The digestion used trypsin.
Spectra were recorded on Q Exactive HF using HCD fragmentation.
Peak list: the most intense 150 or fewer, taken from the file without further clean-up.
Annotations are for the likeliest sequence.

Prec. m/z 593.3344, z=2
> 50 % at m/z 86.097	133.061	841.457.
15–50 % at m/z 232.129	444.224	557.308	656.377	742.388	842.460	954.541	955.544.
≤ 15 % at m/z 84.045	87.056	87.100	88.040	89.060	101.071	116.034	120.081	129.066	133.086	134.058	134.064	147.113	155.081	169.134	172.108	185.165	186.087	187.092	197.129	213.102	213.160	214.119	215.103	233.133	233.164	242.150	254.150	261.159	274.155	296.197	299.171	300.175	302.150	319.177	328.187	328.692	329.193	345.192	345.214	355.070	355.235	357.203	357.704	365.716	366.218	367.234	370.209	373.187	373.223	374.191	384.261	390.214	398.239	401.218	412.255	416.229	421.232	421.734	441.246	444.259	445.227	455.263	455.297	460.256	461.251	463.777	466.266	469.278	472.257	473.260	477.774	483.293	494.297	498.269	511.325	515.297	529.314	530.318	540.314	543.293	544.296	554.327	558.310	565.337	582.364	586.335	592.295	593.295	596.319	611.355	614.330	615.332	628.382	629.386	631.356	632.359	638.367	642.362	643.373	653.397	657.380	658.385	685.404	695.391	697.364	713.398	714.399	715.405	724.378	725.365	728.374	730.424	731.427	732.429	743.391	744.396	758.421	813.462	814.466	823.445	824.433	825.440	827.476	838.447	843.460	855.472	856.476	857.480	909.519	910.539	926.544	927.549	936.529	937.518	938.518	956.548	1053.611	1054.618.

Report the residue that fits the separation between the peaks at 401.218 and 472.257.
It works out to 71.039, which fits alanine (A) (residue mass 71.037).

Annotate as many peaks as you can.
84.045 (imm Q-NH3); 86.097 (imm L/I); 87.056 (imm N); 87.100 (imm L/I isotope); 101.071 (imm Q); 116.034 (y1-NH3); 120.081 (imm F); 133.061 (y1); 134.064 (y1 isotope); 155.081 (int PG); 169.134 (a2); 185.165 (int IV-CO); 186.087 (int GQ); 187.092 (int GQ isotope); 197.129 (b2); 213.160 (int IV); 214.119 (y2-H2O); 215.103 (y2-NH3); 232.129 (y2); 233.133 (y2 isotope); 242.150 (int QI); 254.150 (b3); 299.171 (int LGQ); 300.175 (int LGQ isotope); 302.150 (int PGF); 328.187 (y3-NH3); 345.214 (y3); 370.209 (int ALGQ); 373.187 (int PGFA); 373.223 (a4); 374.191 (int PGFA isotope); 398.239 (int GQIV); 401.218 (b4); 412.255 (int LGQI); 444.224 (int PGFAA); 444.259 (a5); 445.227 (int PGFAA isotope); 455.263 (y4-H2O); 472.257 (b5); 473.260 (b5 isotope); 515.297 (a6); 543.293 (b6); 544.296 (b6 isotope); 557.308 (int PGFAAL); 558.310 (int PGFAAL isotope); 628.382 (a7); 629.386 (a7 isotope); 638.367 (b7-H2O); 643.373 (y6); 656.377 (b7); 657.380 (b7 isotope); 658.385 (b7 2nd isotope); 685.404 (a8); 695.391 (b8-H2O); 713.398 (b8); 714.399 (b8 isotope); 715.405 (b8 2nd isotope); 813.462 (a9); 814.466 (a9 isotope); 823.445 (b9-H2O); 824.433 (b9-NH3); 825.440 (b9-NH3 isotope); 841.457 (b9); 842.460 (b9 isotope); 843.460 (b9 2nd isotope); 926.544 (a10); 927.549 (a10 isotope); 936.529 (b10-H2O); 937.518 (b10-NH3); 938.518 (b10-NH3 isotope); 954.541 (b10); 955.544 (b10 isotope); 956.548 (b10 2nd isotope); 1053.611 (b11); 1054.618 (b11 isotope)

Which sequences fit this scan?
VPGFAALGQIVN
Estimated probability: 98%

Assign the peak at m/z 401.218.
The peak at m/z 401.218 belongs to b4, i.e. the first 4 residues (VPGF), charge 1+.

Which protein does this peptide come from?
UPF0367 protein ssl1972 (ssl1972, P72925), residues 80 to 91.

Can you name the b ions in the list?
b2, b3, b4, b5, b6, b7, b8, b9, b10 and b11.

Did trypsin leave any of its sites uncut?
Zero missed sites.